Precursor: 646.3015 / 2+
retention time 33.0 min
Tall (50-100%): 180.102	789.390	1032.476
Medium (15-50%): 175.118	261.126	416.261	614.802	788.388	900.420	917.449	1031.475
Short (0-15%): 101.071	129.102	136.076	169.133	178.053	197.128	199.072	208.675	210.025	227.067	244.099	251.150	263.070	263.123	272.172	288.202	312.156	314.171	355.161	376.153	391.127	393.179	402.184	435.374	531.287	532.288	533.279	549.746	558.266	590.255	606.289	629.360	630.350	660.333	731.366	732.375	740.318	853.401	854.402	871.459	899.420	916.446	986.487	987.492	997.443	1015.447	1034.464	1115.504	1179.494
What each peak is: 175.118 [y1]; 288.202 [y2]; 416.261 [y3]; 531.287 [y4]; 660.333 [y5]; 731.366 [y6]; 788.388 [y7]; 916.446 [y8]; 1031.475 [y9]; 261.126 [b2]; 376.153 [b3]; 899.420 [y8-NH3]; 197.128 [b2-CH4SO]; 312.156 [b3-CH4SO]; 391.127 [internal M(ox)DQ]; 101.071 [imm Q]
Possible identities:
1) LM(ox)DQGAEDQLR, firm
Theoretical neutral mass: 1290.5874 Da; Precursor mass error: +0.8 ppm; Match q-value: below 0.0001; Taxon: Amycolatopsis mediterranei; Observed mass: 1290.588 Da

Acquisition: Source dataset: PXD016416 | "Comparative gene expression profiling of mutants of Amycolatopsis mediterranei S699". The sample was prepared from Amycolatopsis mediterranei S699. Experimental condition: material: cells. The digestion used trypsin. These spectra were measured on Q Exactive.